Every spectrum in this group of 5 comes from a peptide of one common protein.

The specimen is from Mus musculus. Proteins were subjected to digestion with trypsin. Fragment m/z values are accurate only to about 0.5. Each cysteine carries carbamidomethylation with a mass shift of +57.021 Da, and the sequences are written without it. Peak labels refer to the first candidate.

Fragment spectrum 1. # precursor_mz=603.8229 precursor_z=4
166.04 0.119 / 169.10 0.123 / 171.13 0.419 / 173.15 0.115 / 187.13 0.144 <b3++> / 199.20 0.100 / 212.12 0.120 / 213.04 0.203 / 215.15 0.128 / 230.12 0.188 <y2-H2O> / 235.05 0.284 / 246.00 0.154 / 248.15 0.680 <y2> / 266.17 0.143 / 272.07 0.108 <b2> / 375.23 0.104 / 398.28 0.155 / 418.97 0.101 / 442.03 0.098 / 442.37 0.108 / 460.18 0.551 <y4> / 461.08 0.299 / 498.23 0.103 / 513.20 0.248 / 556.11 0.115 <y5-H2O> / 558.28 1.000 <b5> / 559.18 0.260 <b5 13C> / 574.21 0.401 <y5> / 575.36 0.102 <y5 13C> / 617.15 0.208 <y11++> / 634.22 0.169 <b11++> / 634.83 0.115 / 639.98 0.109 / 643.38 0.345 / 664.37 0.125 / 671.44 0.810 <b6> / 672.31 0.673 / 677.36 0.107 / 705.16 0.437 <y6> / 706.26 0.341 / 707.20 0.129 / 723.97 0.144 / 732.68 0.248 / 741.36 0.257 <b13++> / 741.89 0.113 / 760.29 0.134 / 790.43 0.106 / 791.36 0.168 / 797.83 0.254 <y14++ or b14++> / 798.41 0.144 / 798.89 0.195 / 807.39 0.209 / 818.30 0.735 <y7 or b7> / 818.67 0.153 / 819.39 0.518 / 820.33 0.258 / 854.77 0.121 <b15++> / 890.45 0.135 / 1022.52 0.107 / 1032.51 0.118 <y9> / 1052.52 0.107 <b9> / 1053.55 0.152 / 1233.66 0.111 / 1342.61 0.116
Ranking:
1) RDTANLFPHKSLTLLMNPDTK (99%)

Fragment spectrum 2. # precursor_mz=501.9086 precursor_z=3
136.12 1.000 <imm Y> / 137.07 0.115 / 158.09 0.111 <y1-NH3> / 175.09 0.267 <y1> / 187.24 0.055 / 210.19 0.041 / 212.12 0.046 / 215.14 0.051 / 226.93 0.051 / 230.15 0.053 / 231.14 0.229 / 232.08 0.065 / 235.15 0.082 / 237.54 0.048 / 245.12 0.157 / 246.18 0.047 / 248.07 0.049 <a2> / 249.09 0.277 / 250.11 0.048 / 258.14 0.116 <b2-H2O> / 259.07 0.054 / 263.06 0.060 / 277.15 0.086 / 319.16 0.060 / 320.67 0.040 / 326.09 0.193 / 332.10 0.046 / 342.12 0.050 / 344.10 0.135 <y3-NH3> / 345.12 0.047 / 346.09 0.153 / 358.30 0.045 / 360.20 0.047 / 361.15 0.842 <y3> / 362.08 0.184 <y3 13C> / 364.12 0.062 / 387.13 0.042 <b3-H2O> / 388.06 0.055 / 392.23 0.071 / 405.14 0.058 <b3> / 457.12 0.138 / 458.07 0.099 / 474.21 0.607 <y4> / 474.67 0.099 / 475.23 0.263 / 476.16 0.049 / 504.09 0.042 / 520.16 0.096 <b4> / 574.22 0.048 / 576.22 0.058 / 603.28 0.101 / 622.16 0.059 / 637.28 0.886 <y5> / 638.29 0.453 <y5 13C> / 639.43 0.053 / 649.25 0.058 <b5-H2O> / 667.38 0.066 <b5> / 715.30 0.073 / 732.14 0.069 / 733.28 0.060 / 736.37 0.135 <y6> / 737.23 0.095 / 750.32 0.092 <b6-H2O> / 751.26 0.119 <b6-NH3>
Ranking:
1) QFEDFTVYLGER (99%)

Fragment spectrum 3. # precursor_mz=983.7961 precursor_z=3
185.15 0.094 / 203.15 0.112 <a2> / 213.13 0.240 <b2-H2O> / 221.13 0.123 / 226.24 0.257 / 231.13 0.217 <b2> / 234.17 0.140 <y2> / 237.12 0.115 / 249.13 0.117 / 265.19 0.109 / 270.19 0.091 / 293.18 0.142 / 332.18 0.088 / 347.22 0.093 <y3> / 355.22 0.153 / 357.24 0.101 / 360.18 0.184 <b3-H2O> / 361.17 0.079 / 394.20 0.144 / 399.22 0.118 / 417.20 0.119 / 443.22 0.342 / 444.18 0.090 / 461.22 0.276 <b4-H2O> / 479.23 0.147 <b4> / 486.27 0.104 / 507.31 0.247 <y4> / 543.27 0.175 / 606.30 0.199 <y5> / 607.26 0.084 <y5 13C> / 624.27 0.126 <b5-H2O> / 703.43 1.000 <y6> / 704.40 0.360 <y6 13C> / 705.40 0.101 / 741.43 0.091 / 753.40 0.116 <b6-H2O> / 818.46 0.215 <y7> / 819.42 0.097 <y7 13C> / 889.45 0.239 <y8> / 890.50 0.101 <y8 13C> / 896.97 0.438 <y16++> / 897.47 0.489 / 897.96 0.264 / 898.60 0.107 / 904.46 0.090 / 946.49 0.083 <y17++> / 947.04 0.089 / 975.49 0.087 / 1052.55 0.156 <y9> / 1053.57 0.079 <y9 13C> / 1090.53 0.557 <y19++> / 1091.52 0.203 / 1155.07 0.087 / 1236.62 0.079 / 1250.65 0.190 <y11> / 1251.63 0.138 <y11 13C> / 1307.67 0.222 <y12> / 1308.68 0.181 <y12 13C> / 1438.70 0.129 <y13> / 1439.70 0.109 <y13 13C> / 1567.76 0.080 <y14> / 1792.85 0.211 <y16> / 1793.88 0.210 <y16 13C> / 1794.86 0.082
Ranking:
1) ETFTYEWTVPKEMGPTYADPVCLSK (99%)

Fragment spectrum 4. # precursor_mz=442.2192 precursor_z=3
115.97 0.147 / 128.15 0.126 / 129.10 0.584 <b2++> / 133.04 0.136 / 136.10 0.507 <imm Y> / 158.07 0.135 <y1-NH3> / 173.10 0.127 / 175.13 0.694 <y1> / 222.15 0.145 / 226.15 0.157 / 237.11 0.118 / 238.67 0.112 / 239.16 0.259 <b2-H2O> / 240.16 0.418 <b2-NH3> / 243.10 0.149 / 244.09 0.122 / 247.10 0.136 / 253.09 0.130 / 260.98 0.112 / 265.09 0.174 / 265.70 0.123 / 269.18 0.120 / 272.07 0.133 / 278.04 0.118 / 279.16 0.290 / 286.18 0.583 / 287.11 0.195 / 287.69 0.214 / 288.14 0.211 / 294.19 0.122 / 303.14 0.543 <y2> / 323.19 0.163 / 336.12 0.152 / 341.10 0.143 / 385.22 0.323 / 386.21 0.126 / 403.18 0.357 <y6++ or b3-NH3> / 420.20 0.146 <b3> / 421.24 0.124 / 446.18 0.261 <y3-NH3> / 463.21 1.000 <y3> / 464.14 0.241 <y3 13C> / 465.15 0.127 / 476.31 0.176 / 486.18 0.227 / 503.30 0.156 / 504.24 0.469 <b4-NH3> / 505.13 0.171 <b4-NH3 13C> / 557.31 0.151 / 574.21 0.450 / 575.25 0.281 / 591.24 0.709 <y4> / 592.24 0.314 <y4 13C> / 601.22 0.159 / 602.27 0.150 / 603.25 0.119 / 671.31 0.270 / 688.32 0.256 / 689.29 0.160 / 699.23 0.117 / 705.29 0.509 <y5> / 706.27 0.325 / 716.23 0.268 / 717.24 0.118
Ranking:
1) QKYTVNQCQR (99%)

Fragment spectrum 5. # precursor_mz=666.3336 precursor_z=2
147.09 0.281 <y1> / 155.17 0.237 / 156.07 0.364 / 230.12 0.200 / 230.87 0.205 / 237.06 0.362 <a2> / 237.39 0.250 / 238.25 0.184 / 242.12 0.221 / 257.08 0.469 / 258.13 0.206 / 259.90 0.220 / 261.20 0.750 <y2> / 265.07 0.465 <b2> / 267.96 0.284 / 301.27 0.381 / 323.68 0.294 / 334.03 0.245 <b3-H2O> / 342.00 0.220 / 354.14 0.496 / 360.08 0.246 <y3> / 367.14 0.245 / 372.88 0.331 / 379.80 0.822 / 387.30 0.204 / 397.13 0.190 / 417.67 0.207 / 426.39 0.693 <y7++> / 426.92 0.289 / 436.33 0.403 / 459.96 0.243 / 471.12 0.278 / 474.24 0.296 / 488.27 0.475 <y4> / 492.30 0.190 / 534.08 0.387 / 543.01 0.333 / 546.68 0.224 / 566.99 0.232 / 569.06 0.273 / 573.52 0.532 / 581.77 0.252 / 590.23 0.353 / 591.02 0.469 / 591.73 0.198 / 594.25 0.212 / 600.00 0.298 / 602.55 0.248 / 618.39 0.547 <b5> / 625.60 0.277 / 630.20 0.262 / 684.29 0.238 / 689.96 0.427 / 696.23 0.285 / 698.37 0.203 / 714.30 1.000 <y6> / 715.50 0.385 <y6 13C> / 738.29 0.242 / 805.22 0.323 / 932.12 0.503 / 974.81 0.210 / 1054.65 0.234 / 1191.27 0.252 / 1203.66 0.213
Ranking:
1) TYSEHPEKVNK (99%)

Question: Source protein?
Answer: Ceruloplasmin (Cp, Q61147).

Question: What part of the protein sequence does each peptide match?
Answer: ETFTYEWTVPKEMGPTYADPVCLSK (508-532), RDTANLFPHKSLTLLMNPDTK (667-687), QKYTVNQCQR (706-715), QFEDFTVYLGER (716-727), TYSEHPEKVNK (932-942).

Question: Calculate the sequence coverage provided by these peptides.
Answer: The sequence coverage is 79 of 1061 residues, equal to 7%.